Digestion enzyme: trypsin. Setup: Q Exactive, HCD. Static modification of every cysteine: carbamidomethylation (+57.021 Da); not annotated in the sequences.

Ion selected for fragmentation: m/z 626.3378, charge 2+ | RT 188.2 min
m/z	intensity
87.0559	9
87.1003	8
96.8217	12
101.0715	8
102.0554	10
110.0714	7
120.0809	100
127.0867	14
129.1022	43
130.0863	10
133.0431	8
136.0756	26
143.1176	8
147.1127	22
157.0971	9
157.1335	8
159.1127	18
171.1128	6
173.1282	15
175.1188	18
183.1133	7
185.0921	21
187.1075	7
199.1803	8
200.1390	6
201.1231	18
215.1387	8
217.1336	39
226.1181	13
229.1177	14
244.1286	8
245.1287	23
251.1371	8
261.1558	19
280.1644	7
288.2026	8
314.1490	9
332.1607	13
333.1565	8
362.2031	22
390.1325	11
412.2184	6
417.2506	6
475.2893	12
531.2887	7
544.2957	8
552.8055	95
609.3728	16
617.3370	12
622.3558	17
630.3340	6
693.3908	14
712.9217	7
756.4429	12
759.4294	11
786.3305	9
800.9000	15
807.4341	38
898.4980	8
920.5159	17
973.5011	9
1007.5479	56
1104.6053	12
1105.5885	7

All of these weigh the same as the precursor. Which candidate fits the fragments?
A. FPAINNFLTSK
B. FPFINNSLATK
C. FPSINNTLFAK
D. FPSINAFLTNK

Result: D, FPSINAFLTNK. b and y ions matched: 7 for A, 6 for B, 10 for C and 13 for D.

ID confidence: 99%
Annotated peaks:
- 87.0559: imm N
- 120.0809: imm F
- 129.1022: y1-H2O
- 130.0863: y1-NH3
- 147.1127: y1
- 157.0971: internal PS-CO
- 173.1282: internal SI-CO
- 183.1133: internal SI-H2O
- 185.0921: internal PS
- 201.1231: internal SI
- 215.1387: internal LT
- 217.1336: a2
- 244.1286: y2-NH3
- 245.1287: b2
- 261.1558: y2
- 314.1490: b3-H2O
- 332.1607: b3
- 333.1565: internal NAF
- 362.2031: y3
- 412.2184: internal PSIN
- 475.2893: y4
- 544.2957: y10-NH3²⁺
- 552.8055: y10²⁺
- 617.3370: parent-H2O²⁺
- 622.3558: y5
- 693.3908: y6
- 807.4341: y7
- 920.5159: y8
- 1007.5479: y9
- 1104.6053: y10